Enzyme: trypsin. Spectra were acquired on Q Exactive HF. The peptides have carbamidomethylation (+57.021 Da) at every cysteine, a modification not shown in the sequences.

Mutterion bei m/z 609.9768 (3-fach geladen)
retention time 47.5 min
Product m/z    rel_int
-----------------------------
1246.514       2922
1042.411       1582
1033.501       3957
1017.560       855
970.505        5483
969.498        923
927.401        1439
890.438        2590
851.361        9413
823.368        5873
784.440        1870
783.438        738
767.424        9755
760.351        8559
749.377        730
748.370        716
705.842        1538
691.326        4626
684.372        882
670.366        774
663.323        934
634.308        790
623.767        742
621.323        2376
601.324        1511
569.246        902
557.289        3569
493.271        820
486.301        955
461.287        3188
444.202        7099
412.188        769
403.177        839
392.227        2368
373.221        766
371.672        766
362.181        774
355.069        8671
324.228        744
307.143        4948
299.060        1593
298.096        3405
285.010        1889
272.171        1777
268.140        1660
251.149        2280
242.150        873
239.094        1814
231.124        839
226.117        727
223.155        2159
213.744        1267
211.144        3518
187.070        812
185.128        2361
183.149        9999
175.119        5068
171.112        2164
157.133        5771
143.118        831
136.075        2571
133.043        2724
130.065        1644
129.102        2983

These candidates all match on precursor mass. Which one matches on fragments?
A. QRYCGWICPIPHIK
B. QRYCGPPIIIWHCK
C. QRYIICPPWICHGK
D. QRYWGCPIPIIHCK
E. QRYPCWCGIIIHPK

Chosen: D (QRYWGCPIPIIHCK).

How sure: very high
Fragment ions:
| m/z | ion |
|---|---|
| 307.143 | y2 |
| 444.202 | y3 |
| 557.289 | y4 |
| 670.366 | y5 |
| 767.424 | y6 |
| 634.308 | b4 |
| 691.326 | b5 |
| 851.361 | b6 |
| 129.102 | y1-H2O |
| 268.140 | b2-NH3 |
| 823.368 | a6 |
| 324.228 | int. IPI |
| 461.287 | int. PIIH |
| 133.043 | imm(C(cam)) |
| 136.075 | imm(Y) |